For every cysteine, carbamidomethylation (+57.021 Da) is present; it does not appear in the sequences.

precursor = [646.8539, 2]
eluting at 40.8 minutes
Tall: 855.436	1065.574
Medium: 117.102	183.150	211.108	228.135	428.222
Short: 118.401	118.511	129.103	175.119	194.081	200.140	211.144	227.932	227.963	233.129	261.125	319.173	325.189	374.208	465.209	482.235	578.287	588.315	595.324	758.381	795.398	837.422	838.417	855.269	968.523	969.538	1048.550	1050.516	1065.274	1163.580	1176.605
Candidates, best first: {"VQPIPYIYGSR": "confident, 99%"}
Modifications: none; Chemical formula: C61H93N15O16; Precursor error: +0.6 ppm; Backbone bonds with an ion: 8 of 10
Fragment matches:
| m/z | ion |
|---|---|
| 175.119 | y_1 |
| 319.173 | y_3 |
| 482.235 | y_4 |
| 595.324 | y_5 |
| 758.381 | y_6 |
| 855.436 | y_7 |
| 428.222 | y_7^2 |
| 968.523 | y_8 |
| 1065.574 | y_9 |
| 228.135 | b_2 |
| 325.189 | b_3 |
| 465.209 | y_4-NH3 |
| 578.287 | y_5-NH3 |
| 837.422 | y_7-H2O |
| 838.417 | y_7-NH3 |
| 1048.550 | y_9-NH3 |
| 1176.605 | y_10-NH3 |
| 588.315 | y_10-H2O^2 |
| 211.108 | b_2-NH3 |
| 200.140 | a_2 |
| 183.150 | int PI-CO |
| 211.144 | int PI |
| 233.129 | int PY-CO |
| 261.125 | int PY |
| 374.208 | int IPY |

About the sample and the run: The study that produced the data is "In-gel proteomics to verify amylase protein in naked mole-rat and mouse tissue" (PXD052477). The study's record names Mus musculus and Heterocephalus glaber. Sample conditions: extract: in-gel tryptic digest. The proteins were cleaved with trypsin. Which instrument and fragmentation? Orbitrap Exploris 480 and HCD.